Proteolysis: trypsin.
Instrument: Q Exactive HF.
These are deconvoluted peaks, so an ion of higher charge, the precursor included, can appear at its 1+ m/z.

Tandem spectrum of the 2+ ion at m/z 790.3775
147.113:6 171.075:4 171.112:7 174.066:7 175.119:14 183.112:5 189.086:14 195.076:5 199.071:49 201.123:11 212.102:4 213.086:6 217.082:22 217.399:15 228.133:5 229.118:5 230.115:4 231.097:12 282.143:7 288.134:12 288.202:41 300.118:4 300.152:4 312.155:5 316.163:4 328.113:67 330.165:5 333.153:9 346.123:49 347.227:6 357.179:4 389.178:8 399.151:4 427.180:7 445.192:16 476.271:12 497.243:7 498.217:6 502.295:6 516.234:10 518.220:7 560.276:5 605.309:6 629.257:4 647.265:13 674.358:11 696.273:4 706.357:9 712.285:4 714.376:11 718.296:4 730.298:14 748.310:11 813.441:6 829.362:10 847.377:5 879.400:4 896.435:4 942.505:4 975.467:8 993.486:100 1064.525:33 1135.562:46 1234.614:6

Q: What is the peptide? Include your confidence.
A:
1. DTEVAAPW(kyn)TEETVK	highly likely

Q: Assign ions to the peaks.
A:
* 147.113 = y1
* 171.112 = int. VA
* 183.112 = int. TV-H2O
* 189.086 = a2
* 199.071 = b2-H2O
* 201.123 = int. TV
* 213.086 = int. TE-H2O
* 217.082 = b2
* 229.118 = int. EV
* 231.097 = int. TE
* 282.143 = int. EVA-H2O
* 288.134 = int. PW(kyn)
* 300.152 = int. EVA
* 312.155 = int. TEV-H2O
* 328.113 = b3-H2O
* 330.165 = int. TEV
* 346.123 = b3
* 347.227 = y3
* 389.178 = int. PW(kyn)T
* 427.180 = b4-H2O
* 445.192 = b4
* 476.271 = y4
* 497.243 = y8++
* 498.217 = b5-H2O
* 516.234 = b5
* 518.220 = int. PW(kyn)TE
* 605.309 = y5
* 647.265 = int. PW(kyn)TEE
* 706.357 = y6
* 748.310 = int. PW(kyn)TEET
* 879.400 = y7-NH3
* 896.435 = y7
* 993.486 = y8
* 1064.525 = y9
* 1135.562 = y10

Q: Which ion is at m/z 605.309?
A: For m/z 605.309, the assignment is y5: the last 5 residues (EETVK), charge 1+.

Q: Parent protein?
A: Symplekin (SYMPK, Q92797), residues 775 to 788.

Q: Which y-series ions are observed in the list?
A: y1, y3, y4, y5, y6, y7, y8, y9 and y10.